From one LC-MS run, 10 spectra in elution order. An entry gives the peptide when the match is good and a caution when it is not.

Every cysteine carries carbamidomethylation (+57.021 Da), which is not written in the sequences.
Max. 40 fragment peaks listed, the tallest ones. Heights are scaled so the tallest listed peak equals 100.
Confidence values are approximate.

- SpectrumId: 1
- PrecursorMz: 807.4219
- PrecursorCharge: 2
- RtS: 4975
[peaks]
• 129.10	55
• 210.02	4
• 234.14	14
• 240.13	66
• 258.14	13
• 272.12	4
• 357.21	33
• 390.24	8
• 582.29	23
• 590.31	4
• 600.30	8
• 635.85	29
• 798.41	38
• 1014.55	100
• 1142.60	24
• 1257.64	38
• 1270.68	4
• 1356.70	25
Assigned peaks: 129.10 y1-H2O, 234.14 y2, 240.13 b2-H2O, 258.14 b2, 272.12 int(VDG), 357.21 b3, 390.24 y4, 582.29 b6-H2O, 590.31 y6, 600.30 b6, 798.41 precursor-H2O^2+, 1014.55 y10, 1142.60 y12, 1257.64 y13, 1356.70 y14
Best hit: EKVDGAPQ(deam)VVAEGVSK
Probability correct: 85%
Formula: C69H116N18O26
Calculated mass: 1612.8308 Da
Precursor mass error: -1.0 ppm
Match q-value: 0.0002
Measured neutral mass: 1612.829 Da

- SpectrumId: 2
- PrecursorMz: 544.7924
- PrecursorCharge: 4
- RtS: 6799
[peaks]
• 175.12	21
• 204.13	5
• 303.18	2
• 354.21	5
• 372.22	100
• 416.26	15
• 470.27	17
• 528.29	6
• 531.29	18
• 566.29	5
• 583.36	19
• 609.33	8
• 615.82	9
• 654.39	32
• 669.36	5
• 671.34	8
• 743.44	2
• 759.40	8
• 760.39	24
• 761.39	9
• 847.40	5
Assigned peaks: 175.12 y1, 303.18 y3, 416.26 y4, 470.27 b4, 566.29 y10^2+, 583.36 b5, 615.82 y11^2+, 654.39 b6, 671.34 y12-NH3^2+, 760.39 y7, 761.39 y13^2+
Best hit: RLAEIAYQVNEKTENIGAR as its M+1 isotope
Probability correct: 98%
Formula: C93H155N29O31
Calculated mass: 2174.1444 Da
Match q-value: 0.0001
Measured neutral mass: 2175.140 Da (M+1 peak)

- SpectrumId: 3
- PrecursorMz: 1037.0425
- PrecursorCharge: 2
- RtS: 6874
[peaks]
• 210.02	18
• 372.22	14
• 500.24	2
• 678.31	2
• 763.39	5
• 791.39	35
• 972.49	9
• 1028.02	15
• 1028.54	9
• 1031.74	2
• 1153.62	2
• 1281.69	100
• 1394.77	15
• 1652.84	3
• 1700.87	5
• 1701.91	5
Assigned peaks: 372.22 y4, 678.31 b5, 763.39 a6, 791.39 b6, 972.49 y17^2+, 1028.02 precursor-NH3^2+, 1281.69 y12, 1394.77 y13, 1652.84 y15, 1700.87 b14
Best hit: KYQEELPGLERPPYPGAK as its M+1 isotope
Probability correct: 90%
Formula: C95H146N24O28
Calculated mass: 2071.0738 Da
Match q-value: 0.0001
Measured neutral mass: 2072.070 Da (M+1 peak)

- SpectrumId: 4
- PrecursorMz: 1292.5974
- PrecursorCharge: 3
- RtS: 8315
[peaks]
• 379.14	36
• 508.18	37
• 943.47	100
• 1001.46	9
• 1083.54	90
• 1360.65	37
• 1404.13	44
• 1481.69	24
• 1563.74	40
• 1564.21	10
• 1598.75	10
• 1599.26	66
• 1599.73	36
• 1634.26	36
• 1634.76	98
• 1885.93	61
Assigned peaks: 379.14 b3, 508.18 b4, 943.47 y17^2+, 1481.69 y27^2+, 1598.75 y29^2+, 1599.26 y29^2+ iso1, 1634.26 y30^2+, 1634.76 y30^2+ iso1, 1885.93 y17
Best hit: CAFEVAAYDQGANVTYIDPNSSQIGHKESMKDTAR as its M+2 isotope
Probability correct: 35%
Runners-up: CAFEVAAYDQGAN(deam)VTYIDPNSSQIGHKESMKDTAR as its M+1 isotope (20%)
The extra dalton could be deamidation or an isotope peak.
Measured neutral mass: 3874.770 Da (M+2 peak)

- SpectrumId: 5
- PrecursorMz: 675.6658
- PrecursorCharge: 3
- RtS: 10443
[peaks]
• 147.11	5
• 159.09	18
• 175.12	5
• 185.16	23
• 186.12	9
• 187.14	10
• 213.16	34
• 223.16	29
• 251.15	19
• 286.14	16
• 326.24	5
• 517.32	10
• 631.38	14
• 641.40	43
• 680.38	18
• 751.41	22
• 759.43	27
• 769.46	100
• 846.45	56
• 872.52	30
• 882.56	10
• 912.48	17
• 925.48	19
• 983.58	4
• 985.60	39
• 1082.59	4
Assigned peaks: 159.09 imm W, 175.12 y1, 517.32 y5, 680.38 y6, 751.41 y7
Best hit: DHNKYLWMNAAYALGTR as its M+1 isotope
Probability correct: 90%
Formula: C91H134N26O25S
Calculated mass: 2022.9734 Da
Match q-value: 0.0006
Measured neutral mass: 2023.976 Da (M+1 peak)

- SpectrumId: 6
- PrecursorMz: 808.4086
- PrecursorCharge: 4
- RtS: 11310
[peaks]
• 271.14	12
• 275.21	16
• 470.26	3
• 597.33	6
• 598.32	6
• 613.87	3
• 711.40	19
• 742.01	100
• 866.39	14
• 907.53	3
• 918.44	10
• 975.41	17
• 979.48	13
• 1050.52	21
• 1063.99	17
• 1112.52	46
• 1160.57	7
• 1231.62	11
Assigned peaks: 275.21 y2, 470.26 b4, 598.32 b6, 711.40 b7, 742.01 y19^3+, 907.53 b9, 1063.99 y18^2+, 1112.52 y19^2+
Best hit: LLQDAGLPVVPPQEMTPAHFMEHMAVDKK as its M+1 isotope
Probability correct: 90%
Formula: C144H229N37O41S3
Calculated mass: 3228.6134 Da
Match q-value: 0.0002
Measured neutral mass: 3229.605 Da (M+1 peak)

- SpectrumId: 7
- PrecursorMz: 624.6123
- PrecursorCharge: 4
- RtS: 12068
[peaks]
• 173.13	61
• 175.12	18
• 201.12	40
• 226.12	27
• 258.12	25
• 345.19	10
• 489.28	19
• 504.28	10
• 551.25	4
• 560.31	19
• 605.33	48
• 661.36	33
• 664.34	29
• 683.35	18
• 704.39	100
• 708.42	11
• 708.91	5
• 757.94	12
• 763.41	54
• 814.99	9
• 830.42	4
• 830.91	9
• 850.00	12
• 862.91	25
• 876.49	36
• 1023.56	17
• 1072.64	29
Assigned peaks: 258.12 b2, 683.35 b6, 708.42 y13^2+, 757.94 y14^2+, 850.00 y16^2+, 1072.64 y10
Best hit: WAIPSQIALVTEIPKTSVGKLDK as its M+1 isotope
Probability correct: 75%
Runners-up: WAIPSQIAIVTEIPKTSVGKLDK as its M+1 isotope (15%)
Leucine and isoleucine cannot be told apart here.
Measured neutral mass: 2494.420 Da (M+1 peak)

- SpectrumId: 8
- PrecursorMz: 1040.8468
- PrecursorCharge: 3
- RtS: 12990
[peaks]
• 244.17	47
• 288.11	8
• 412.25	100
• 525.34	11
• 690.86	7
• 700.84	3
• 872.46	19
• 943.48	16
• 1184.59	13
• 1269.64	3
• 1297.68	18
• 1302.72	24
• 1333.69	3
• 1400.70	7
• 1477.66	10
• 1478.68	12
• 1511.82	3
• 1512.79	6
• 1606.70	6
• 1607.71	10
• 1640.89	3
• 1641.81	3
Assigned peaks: 700.84 b13^2+, 943.48 y8, 1400.70 y12
Best hit: CLLDANGNDLASRVAFETLNDQLESVPR as its M+3 isotope
Probability correct: 40%
Runners-up: CLLDAN(deam)GNDLASRVAFETLNDQLESVPR as its M+2 isotope (15%)
The extra dalton could be deamidation or an isotope peak.
Measured neutral mass: 3119.519 Da (M+3 peak)

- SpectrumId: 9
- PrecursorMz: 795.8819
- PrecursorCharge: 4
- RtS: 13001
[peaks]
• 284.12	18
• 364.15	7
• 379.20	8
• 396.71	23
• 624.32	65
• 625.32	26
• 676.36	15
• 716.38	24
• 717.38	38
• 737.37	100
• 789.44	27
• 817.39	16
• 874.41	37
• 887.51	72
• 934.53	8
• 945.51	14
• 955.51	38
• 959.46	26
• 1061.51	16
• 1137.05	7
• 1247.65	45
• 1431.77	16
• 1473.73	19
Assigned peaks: 284.12 int(PDA), 364.15 b3, 624.32 y10^2+, 676.36 y5, 737.37 y12^2+, 789.44 y6, 817.39 y13^2+, 874.41 y14^2+, 959.46 y16^2+, 1247.65 y10, 1473.73 y12
Best hit: TDFIPDATLDATGLNCPEPVMMLHQHVR as its M+2 isotope
Probability correct: 40%
Runners-up: TDFTPDAILDATGLNCPEPVMMLHQHVR as its M+2 isotope (35%); TEFTPDAVLDATGLNCPEPVMMLHQHVR as its M+2 isotope (10%)
The fragments do not clearly separate these candidates.
Measured neutral mass: 3179.498 Da (M+2 peak)

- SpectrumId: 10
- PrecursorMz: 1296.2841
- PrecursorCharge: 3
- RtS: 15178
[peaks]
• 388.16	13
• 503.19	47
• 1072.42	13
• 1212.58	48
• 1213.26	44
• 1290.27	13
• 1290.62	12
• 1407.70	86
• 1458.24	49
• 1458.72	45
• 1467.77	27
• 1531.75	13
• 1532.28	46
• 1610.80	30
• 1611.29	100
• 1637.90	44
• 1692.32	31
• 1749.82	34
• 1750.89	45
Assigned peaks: 388.16 b3, 503.19 b4, 1072.42 b9, 1212.58 y32^3+, 1290.27 precursor-NH3^3+, 1407.70 y25^2+, 1458.24 y26^2+, 1531.75 y27^2+, 1610.80 b29^2+, 1611.29 b29^2+ iso1, 1692.32 y30^2+, 1749.82 y31^2+
Best hit: SYHDYGTFTPLQVAAIAALEGDQQCVRDIAEQYR as its M+1 isotope
Probability correct: 60%
Measured neutral mass: 3885.830 Da (M+1 peak)

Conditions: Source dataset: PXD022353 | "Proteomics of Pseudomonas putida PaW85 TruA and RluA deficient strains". Sample from Pseudomonas putida KT2440. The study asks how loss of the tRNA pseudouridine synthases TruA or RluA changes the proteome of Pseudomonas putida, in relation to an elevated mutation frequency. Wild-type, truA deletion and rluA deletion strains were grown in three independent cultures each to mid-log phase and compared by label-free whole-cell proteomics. Experimental condition: strain: PaW85 (KT2440 isogenic); material: whole cells; genotype: rluA deletion; medium: M9 glucose + casamino acids; time: mid-log phase. Cleavage enzyme: trypsin. Which instrument? LTQ Orbitrap XL.